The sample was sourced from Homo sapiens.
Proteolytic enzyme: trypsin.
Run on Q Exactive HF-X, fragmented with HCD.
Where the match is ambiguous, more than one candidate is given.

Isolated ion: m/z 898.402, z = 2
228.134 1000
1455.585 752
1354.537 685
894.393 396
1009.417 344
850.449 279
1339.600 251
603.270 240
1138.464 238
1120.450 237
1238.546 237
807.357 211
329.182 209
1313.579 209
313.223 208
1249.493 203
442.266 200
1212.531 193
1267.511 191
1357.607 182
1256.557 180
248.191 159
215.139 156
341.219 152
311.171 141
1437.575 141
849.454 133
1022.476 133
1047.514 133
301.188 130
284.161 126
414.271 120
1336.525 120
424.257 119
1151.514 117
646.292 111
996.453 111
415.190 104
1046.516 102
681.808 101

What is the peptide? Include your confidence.
GGLLTSEEDSGFSTS[+79.9663]PK[+4.0251] - 0.98

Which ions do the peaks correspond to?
{"b3": 228.134, "y13": 1455.585, "y12": 1354.537, "y8": 894.393, "y9": 1009.417, "y5": 603.270, "y10": 1138.464, "y10-18": 1120.450, "y7": 807.357, "a4": 313.223, "y11-18": 1249.493, "b5": 442.266, "y11": 1267.511, "y13-98": 1357.607, "y12-98": 1256.557, "y2": 248.191, "int(LT)": 215.139, "b4": 341.219, "y13-18": 1437.575, "a5": 414.271, "y12-18": 1336.525, "b5-18": 424.257, "y3": 415.190}

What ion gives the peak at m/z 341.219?
Peak m/z 341.219 -> b4: the first 4 residues (GGLL), charge 1+.

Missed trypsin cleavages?
No.